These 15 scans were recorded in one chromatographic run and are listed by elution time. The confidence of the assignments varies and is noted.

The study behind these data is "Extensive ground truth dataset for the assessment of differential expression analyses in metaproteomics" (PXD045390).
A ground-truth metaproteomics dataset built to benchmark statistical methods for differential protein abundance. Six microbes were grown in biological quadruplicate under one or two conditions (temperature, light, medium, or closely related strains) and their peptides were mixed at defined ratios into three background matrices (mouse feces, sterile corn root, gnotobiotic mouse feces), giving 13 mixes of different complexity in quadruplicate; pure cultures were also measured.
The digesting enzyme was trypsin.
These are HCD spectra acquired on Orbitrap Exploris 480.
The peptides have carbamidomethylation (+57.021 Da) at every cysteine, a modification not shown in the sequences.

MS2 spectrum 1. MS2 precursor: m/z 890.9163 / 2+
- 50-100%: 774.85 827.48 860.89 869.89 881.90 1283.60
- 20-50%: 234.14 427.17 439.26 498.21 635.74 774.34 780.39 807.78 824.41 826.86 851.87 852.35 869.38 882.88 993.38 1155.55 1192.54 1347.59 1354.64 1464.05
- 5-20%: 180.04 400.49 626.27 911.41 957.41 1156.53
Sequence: TMGHAGAVVSGGKGDAESK, carrying a sodium ion in place of a proton (+21.982 Da) at an undetermined site (40%)
Marked peaks:
234.14,y2
427.17,b4
498.21,b5
626.27,b7
774.34,b17(2+)
774.85,y17(2+)
824.41,b9
881.90,parent-H2O(2+)
911.41,b10
957.41,y10
1155.55,y12
1283.60,y14
1347.59,b15
1354.64,y15

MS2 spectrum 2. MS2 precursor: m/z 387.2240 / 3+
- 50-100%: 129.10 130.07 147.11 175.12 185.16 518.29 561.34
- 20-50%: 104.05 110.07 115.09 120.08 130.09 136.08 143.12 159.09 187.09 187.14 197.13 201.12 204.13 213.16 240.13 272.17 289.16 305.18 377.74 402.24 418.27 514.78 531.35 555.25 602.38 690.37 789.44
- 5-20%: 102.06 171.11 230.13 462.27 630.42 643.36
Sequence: IEKVDDLTVK (85%)
Marked peaks:
102.06,imm E
129.10,y1-H2O
130.09,y1-NH3
147.11,y1
514.78,y9-H2O(2+)
690.37,y6
789.44,y7

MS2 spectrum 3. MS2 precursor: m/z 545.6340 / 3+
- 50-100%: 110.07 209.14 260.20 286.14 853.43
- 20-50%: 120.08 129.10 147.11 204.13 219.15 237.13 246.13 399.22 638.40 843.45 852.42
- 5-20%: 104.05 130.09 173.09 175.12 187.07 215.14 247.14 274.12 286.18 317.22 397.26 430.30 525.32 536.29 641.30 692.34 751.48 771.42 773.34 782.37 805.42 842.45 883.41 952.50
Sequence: CIVHSAGGTLLQHLK isolated at M+1 (99%)
Marked peaks:
110.07,imm H
129.10,y1-H2O
130.09,y1-NH3
147.11,y1
246.13,a2
260.20,y2
274.12,b2
397.26,y3
525.32,y4
638.40,y5
751.48,y6
782.37,b8
883.41,b9

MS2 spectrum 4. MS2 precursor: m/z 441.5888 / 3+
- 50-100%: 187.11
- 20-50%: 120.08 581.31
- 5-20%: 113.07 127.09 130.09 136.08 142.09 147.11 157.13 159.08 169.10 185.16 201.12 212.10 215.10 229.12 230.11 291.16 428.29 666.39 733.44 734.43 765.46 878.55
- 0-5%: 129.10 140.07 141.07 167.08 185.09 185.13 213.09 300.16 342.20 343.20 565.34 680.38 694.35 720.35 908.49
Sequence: DVGTALVTHPAIK isolated at M+1 (99%)
Marked peaks:
129.10,y1-H2O
130.09,y1-NH3
141.07,int. GT-H2O
147.11,y1
157.13,int. AL-CO
159.08,int. GT
169.10,int. PA
185.13,int. AL
187.11,a2
201.12,int. VT
212.10,int. GTA-H2O
215.10,b2
230.11,int. GTA
343.20,int. GTAL
428.29,y4
565.34,y5
666.39,y6
765.46,y7
878.55,y8

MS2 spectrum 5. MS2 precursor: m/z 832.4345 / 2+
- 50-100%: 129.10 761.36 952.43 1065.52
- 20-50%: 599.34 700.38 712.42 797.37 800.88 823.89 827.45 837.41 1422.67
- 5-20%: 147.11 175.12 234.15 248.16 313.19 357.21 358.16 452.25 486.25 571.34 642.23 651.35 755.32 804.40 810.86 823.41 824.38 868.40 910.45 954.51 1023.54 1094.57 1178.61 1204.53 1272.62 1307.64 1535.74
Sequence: KLDEILN(deam)GEAQGFTK (99%)
Marked peaks:
129.10,y1-H2O
147.11,y1
248.16,y2
357.21,b3
358.16,int. LDE
452.25,y4
486.25,b4
571.34,a5
599.34,b5
651.35,y6
712.42,b6
827.45,b7
837.41,y8
952.43,y9
1065.52,y10
1178.61,y11
1307.64,y12
1422.67,y13
1535.74,y14

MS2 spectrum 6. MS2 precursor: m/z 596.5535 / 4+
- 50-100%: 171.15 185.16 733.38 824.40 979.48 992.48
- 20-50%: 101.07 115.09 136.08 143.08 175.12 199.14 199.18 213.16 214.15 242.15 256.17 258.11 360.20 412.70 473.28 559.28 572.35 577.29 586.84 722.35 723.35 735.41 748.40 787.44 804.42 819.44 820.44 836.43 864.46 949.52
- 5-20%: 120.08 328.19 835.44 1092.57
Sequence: AAQALDREFDSQILPDGGHVSR isolated at M+1 (60%)
Marked peaks:
101.07,imm Q
115.09,a2
120.08,imm F
143.08,b2
175.12,y1
412.70,y8(2+)
723.35,b13(2+)
824.40,y8

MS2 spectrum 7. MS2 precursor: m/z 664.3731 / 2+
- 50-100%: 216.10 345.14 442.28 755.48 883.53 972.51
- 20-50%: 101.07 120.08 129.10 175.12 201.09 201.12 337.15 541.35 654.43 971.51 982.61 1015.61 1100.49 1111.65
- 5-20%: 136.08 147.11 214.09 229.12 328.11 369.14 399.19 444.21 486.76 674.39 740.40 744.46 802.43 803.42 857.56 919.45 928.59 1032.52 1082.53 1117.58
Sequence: TNEVQTIVGPIR isolated at M+1 (99%)
Marked peaks:
101.07,imm Q
175.12,y1
201.12,int. EV-CO
216.10,b2
229.12,int. EV
328.11,b3-NH3
345.14,b3
442.28,y4
444.21,b4
541.35,y5
654.43,y6
755.48,y7
883.53,y8
982.61,y9
1111.65,y10

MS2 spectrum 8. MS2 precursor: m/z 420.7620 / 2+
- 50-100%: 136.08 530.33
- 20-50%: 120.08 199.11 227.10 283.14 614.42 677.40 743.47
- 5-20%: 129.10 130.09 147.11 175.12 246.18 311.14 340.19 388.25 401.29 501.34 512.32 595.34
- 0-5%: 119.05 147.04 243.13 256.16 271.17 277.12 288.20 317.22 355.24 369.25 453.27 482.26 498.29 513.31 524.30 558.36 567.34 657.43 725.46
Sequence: PELIAAVK (99%)
Marked peaks:
129.10,y1-H2O
130.09,y1-NH3
147.11,y1
199.11,a2
227.10,b2
246.18,y2
256.16,int. IAA
317.22,y3
340.19,b3
355.24,int. IAAV
369.25,int. LIAA
388.25,y4
453.27,b4
501.34,y5
524.30,b5
595.34,b6
614.42,y6
725.46,y7-H2O
743.47,y7

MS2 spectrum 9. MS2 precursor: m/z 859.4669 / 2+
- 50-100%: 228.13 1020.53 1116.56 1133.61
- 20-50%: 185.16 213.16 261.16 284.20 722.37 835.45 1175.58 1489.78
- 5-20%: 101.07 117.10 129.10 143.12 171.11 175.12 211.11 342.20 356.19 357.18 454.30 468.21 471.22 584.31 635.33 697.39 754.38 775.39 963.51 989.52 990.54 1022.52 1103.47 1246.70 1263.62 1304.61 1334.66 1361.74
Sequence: VQQDLLGQLSSTSVNK isolated at M+1 (99%)
Marked peaks:
101.07,imm Q
129.10,y1-H2O
143.12,int. LG-CO
171.11,int. LG
211.11,b2-NH3
228.13,b2
261.16,y2
284.20,int. LLG
342.20,int. DLL
356.19,b3
357.18,int. QDL
471.22,b4
584.31,b5
635.33,y6
697.39,b6
722.37,y7
835.45,y8
963.51,y9
1020.53,y10
1133.61,y11
1246.70,y12
1361.74,y13
1489.78,y14

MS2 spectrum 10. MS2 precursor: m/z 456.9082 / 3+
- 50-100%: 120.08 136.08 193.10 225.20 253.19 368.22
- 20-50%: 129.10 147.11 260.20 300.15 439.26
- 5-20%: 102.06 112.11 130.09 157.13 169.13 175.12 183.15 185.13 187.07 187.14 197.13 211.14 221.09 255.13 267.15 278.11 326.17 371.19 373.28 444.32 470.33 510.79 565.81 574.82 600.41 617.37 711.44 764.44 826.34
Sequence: GYGAPVAEGVAILK with an aluminium ion in place of three protons (+23.958 Da); the site is not settled (90%)
Marked peaks:
129.10,y1-H2O
130.09,y1-NH3
136.08,imm Y
147.11,y1
187.14,y3(2+)
193.10,a2
221.09,b2
260.20,y2
278.11,b3
373.28,y3
444.32,y4
510.79,y10(2+)
565.81,y12-H2O(2+)
574.82,y12(2+)
600.41,y6

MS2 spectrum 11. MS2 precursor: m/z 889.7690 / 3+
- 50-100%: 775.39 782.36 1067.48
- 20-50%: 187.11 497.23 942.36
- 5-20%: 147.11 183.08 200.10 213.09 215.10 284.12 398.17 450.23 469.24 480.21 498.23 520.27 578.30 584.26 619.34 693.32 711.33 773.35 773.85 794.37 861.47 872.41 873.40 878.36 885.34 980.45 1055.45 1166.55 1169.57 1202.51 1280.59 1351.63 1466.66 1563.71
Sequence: AQQSEYARPETIEETAELVTSAGGK isolated at M+2 (60%) / AQQ(deam)SEYARPETIEETAELVTSAGGK isolated at M+1 (30%)
Deamidation and a 13C precursor both add about 1 Da.
Marked peaks under the best match:
147.11,y1
183.08,b2-NH3
187.11,y2-NH3
200.10,b2
398.17,b4-NH3
520.27,y6
619.34,y7
861.47,y9
1169.57,y22(2+)

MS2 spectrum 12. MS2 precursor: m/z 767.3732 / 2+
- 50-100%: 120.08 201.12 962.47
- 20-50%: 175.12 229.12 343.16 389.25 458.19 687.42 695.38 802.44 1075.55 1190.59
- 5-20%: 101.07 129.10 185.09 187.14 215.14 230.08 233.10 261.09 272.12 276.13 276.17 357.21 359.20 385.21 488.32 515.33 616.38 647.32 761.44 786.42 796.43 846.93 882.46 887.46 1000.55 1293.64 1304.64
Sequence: DLNDLCDAQVLTR isolated at M+1 (99%)
Marked peaks:
101.07,imm Q
175.12,y1
187.14,int. LT-CO
201.12,a2
215.14,int. LT
229.12,b2
230.08,int. ND
276.17,y2
343.16,b3
389.25,y3
458.19,b4
488.32,y4
616.38,y5
687.42,y6
802.44,y7
962.47,y8
1075.55,y9
1190.59,y10
1304.64,y11

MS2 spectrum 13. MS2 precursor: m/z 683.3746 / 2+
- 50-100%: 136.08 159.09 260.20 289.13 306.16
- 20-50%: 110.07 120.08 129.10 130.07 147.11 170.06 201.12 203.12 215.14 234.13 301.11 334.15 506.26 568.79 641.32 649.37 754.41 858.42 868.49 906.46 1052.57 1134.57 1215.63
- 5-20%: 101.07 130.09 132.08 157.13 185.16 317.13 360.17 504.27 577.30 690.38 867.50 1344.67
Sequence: LAYNTLIAPFDK (85%)
Marked peaks:
120.08,imm F
129.10,y1-H2O
130.09,y1-NH3
136.08,imm Y
147.11,y1
157.13,a2
506.26,y4
577.30,y5
690.38,y6

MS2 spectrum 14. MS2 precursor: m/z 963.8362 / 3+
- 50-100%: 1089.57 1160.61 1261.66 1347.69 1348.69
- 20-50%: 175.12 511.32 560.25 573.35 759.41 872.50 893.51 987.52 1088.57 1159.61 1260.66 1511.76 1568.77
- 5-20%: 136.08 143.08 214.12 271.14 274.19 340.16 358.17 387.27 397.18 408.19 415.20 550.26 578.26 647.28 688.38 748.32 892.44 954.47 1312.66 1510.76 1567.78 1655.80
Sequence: IMVETNTVQGPPLIDGCGLPADVPPAVK isolated at M+1 (35%) / LVASLRNDGRTPNAYIADTTTANAQVR isolated at M+1 (20%)
The evidence is split between these peptides.
Marked peaks under the best match:
511.32,y5
893.51,y9

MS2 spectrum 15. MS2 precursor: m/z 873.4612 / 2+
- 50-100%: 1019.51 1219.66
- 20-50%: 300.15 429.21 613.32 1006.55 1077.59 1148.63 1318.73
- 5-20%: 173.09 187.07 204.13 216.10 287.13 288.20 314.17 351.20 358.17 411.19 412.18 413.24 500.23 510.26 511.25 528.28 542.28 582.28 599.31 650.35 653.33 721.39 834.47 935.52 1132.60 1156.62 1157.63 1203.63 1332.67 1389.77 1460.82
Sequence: DALLEALPESFVGDIR isolated at M+1 (90%)
Marked peaks:
187.07,b2
288.20,y2
300.15,b3
413.24,b4
510.26,y9(2+)
542.28,b5
613.32,b6
1019.51,y9
1132.60,y10
1203.63,y11
1332.67,y12